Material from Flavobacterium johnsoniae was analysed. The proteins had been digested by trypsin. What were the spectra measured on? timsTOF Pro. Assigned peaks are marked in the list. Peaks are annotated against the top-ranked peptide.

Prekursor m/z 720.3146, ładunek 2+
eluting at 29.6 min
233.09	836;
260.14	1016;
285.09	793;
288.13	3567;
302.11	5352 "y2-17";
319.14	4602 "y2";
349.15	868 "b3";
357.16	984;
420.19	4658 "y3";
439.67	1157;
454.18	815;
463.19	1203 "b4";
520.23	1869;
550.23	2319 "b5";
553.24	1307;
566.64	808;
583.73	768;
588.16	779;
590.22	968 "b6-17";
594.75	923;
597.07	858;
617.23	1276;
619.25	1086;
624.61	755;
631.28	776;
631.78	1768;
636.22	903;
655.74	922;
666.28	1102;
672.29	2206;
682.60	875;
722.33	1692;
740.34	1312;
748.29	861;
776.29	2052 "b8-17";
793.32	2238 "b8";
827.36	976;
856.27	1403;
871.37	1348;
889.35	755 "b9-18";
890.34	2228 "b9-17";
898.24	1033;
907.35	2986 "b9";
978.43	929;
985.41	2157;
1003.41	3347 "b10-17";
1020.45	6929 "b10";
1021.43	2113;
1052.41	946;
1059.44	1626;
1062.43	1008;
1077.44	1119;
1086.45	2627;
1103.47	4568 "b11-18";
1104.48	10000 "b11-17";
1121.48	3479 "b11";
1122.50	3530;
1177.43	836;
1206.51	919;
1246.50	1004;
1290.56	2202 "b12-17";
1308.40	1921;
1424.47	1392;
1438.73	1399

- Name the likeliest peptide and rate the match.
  {"AYNNSGGENITWN": "99%"}